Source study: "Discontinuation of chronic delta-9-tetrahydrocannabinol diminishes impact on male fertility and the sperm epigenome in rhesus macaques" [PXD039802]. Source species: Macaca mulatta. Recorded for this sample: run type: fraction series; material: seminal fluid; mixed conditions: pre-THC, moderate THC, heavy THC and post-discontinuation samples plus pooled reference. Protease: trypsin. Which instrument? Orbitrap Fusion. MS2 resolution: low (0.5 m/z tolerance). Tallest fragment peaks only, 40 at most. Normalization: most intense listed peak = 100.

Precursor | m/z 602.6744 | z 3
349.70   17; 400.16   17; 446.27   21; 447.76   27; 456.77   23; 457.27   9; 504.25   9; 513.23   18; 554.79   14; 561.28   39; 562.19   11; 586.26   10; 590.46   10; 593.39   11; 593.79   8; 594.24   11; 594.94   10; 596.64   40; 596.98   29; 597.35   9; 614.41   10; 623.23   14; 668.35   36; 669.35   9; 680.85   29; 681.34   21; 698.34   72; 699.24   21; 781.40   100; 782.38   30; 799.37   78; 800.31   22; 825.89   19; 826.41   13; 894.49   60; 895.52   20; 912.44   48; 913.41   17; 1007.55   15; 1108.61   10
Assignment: [TMTpro]-YEALILTHDASIR
Conf.: 99%
Mods: a TMTpro tag on the N-terminus | Monoisotopic mass: 1805.0008 Da | Intensity explained: 85% | Backbone bonds with an ion: 8 of 12 | Precursor neutral mass: 1805.001 Da | Residues the ladder does not order: Y1-E2, A10-R13
Explained peaks: y4 = 446.27, y5 = 561.28, y6 = 698.34, y6++ = 349.70, y7 = 799.37, y7++ = 400.16, y8 = 912.44, y8++ = 456.77, y9++ = 513.23, b2 = 597.35, b3 = 668.35, b4 = 781.40, b5 = 894.49, b6 = 1007.55, b7 = 1108.61, b7++ = 554.79, b8++ = 623.23, b9++ = 680.85, b8-H2O++ = 614.41, y8-H2O++ or b5++ = 447.76, b6++ or y9-H2O++ = 504.25, precursor-H2O+++ = 596.64, y5 iso1 = 562.19, b3 iso1 = 669.35, y6 iso1 = 699.24, b4 iso1 = 782.38, y7 iso1 = 800.31, b5 iso1 = 895.52, y8 iso1 = 913.41